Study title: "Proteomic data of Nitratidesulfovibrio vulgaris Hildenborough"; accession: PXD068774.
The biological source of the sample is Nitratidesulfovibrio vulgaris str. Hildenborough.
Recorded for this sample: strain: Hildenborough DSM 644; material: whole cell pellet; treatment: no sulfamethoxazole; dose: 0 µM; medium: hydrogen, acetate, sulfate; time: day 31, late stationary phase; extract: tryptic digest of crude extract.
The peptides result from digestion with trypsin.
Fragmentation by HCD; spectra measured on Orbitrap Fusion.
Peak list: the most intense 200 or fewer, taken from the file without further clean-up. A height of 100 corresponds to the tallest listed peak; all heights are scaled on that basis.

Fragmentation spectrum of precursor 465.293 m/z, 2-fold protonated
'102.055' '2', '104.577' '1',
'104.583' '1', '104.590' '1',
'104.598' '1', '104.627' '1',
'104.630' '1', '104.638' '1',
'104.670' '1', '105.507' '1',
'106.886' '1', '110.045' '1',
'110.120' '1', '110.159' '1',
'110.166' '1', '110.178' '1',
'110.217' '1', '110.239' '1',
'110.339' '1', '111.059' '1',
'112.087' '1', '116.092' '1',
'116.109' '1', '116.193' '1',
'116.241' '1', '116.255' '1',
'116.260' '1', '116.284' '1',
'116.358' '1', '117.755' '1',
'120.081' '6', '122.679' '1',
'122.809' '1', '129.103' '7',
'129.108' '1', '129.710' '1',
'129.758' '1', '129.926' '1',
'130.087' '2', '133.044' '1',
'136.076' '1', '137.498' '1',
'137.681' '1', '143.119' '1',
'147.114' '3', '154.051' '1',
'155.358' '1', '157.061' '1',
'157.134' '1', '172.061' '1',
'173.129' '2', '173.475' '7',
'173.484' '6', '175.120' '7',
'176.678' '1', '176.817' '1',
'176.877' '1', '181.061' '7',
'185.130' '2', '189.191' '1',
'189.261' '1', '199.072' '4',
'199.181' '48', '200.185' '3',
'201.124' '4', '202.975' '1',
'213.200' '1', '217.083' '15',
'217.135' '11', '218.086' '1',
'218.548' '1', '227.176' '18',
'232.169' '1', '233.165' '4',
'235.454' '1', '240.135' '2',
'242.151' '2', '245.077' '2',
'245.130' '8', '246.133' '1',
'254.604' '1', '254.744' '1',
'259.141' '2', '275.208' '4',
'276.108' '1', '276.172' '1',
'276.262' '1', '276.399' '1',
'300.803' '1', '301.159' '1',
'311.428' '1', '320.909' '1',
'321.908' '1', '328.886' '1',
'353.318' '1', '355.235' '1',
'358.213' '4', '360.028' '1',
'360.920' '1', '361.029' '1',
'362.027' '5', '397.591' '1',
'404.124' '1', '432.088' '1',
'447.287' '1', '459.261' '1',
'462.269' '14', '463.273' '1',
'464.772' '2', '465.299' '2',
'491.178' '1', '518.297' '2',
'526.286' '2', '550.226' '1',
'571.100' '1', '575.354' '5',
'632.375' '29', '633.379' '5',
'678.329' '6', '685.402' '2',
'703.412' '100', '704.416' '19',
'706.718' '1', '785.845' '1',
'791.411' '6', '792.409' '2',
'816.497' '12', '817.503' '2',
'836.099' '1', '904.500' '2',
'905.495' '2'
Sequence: LLAGLSVTR (prob. 99%)
Modifications: none; Formula: C41H76N12O12; Theoretical neutral mass: 928.5706 Da; Share of listed intensity explained: 59%; Cleavages seen: 6 of 8; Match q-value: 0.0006; From protein: Tungsten formylmethanofuran dehydrogenase family protein/molybdopterin binding protein (DVU_0175, Q72FN8); Observed mass: 928.571 Da
Fragment ions:
ion	m/z
imm. R-NH3	112.087
int(LA-CO)	157.134
int(LS-CO)	173.129
y1	175.120
int(LA)	185.130
a2	199.181
a2 isotope	200.185
int(LS)	201.124
b2	227.176
int(LAG)	242.151
y2-NH3	259.141
b4	355.235
y3-NH3	358.213
y4	462.269
y4 isotope	463.273
y5	575.354
y6	632.375
y6 isotope	633.379
y7-H2O	685.402
y7	703.412
y7 isotope	704.416
y8	816.497
y8 isotope	817.503